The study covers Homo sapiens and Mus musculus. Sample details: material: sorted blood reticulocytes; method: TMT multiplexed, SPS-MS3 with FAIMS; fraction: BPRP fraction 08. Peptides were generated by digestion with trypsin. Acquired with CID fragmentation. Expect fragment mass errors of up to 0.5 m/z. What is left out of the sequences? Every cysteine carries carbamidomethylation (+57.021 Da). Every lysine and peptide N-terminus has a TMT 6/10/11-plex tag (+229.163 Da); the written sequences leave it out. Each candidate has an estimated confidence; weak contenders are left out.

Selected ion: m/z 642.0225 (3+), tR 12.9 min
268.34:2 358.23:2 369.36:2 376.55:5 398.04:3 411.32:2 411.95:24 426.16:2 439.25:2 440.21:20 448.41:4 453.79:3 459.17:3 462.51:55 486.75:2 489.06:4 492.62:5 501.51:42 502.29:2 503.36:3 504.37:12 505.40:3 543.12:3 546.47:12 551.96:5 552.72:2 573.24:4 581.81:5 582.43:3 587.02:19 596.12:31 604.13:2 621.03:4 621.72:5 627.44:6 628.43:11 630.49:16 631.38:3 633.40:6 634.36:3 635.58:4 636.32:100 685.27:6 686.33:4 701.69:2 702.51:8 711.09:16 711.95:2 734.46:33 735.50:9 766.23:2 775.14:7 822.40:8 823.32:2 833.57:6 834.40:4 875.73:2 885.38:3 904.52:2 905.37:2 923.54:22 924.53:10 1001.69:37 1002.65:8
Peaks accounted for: b1 358.23, b5++ 411.95, b6++ 462.51, y7++ 501.51, y2 504.37, y2 isotope 505.40, b8++ 546.47, y8++ 551.96, b9-H2O++ 587.02, b9++ 596.12, y3 633.40, y3 isotope 634.36, prec-H2O+++ 636.32, b11++ 711.09, y4 734.46, y4 isotope 735.50, b5 822.40, b5 isotope 823.32, y5 833.57, y6 904.52, y6 isotope 905.37, b6 923.54, b6 isotope 924.53, y7 1001.69, y7 isotope 1002.65
Possible identities: {"QTPEHTPAVTEQK": "confident"}
Modifications: only the fixed ones | Precursor error: -0.6 ppm | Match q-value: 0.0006 | Organism: Mus musculus | Order not shown by the fragments: T2-H5, Q12-K13